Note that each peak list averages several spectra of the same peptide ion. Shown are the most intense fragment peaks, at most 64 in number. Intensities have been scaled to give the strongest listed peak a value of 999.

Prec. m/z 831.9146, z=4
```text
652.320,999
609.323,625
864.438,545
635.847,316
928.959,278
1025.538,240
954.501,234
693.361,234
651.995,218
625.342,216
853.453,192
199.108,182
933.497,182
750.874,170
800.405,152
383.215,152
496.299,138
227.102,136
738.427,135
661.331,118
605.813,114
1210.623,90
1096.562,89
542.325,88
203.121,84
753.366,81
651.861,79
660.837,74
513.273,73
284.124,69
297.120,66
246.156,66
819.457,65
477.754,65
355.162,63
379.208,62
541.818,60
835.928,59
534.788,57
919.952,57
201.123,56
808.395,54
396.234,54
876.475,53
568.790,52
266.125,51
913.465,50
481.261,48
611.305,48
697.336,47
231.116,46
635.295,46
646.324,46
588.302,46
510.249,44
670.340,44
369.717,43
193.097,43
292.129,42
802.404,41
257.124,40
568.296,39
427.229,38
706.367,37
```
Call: FC[+57.0215]LPNSRVM[+15.9949]IHQPLGGYQGQATDIEIHAR [85%]
Chemical formula: C144H226N44O43S2
Calculated mass: 3323.6292 Da
Share of listed intensity explained: 31%
Backbone bonds with an ion: 12 of 28
Protein match: ATP-dependent Clp protease proteolytic subunit (clpP, P0A6G7)
Residues: 126-154
Organism: Escherichia coli
Order not fixed by the main ion series: F1-H11, P13-L14, G15-Q18, G19-Q20, A28-R29
Fragment ions:
246.156 y2
257.124 internal GQA
369.717 y6++
379.208 internal IHQ
383.215 y3
427.229 y7++
477.754 y8++
496.299 y4
513.273 y9++
568.296 y10-H2O++
568.790 y10-NH3++
605.813 y11++
625.342 y5
651.995 y18+++
660.837 y12-H2O++
661.331 y12-NH3++
738.427 y6
808.395 y15++
853.453 y7
913.465 y17++
954.501 y8
1025.538 y9
1210.623 y11

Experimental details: Taxonomy: Escherichia coli. Fragmented by HCD.